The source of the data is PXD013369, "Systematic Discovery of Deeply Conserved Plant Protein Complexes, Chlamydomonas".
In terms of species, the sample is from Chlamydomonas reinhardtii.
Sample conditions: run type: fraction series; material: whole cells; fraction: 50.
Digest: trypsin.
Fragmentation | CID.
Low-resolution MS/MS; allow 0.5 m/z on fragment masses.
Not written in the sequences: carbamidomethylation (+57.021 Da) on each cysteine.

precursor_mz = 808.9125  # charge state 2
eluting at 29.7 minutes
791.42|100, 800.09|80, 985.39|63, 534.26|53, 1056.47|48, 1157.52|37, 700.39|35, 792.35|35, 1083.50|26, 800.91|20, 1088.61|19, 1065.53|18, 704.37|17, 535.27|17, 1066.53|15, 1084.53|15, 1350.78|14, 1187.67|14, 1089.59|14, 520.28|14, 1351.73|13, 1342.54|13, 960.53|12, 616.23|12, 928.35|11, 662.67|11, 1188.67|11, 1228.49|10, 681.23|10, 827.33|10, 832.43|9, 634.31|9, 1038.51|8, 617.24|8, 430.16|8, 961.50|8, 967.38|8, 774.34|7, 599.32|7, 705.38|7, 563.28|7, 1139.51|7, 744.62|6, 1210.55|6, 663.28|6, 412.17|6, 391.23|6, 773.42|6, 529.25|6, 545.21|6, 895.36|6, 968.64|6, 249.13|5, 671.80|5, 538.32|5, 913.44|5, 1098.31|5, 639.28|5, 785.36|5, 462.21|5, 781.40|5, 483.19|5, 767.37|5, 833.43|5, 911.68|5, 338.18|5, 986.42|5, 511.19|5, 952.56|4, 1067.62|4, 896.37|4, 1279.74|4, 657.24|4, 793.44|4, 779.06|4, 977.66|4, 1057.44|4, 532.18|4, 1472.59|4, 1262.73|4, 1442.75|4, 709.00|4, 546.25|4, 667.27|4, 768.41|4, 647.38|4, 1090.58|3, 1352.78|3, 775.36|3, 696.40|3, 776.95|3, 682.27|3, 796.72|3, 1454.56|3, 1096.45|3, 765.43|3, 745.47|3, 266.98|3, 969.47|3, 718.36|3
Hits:
* EHYVQQQGLPVYR | 0.99
Mods: none | Elemental formula: C73H109N21O21 | Theoretical neutral mass: 1615.8107 Da | Precursor error: -0.1 ppm | Matched intensity: 38% | Backbone bonds with an ion: 10 of 12 | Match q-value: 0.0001 | Observed mass: 1615.810 Da | Order not shown by the fragments: E1-H2, P10-V11
Annotation: 338.18 = y2, 534.26 = y4, 647.38 = y5, 704.37 = y6, 832.43 = y7, 960.53 = y8, 1088.61 = y9, 1187.67 = y10, 1350.78 = y11, 430.16 = b3, 529.25 = b4, 657.24 = b5, 785.36 = b6, 913.44 = b7, 1083.50 = b9, 1279.74 = b11, 1442.75 = b12, 249.13 = b2-H2O, 412.17 = b3-H2O, 511.19 = b4-H2O, 639.28 = b5-H2O, 767.37 = b6-H2O, 895.36 = b7-H2O, 1065.53 = b9-H2O, 800.09 = prec-H2O²⁺, 535.27 = y4 isotope, 705.38 = y6 isotope, 833.43 = y7 isotope, 961.50 = y8 isotope, 1084.53 = b9 isotope, 1089.59 = y9 isotope, 1188.67 = y10 isotope, 1351.73 = y11 isotope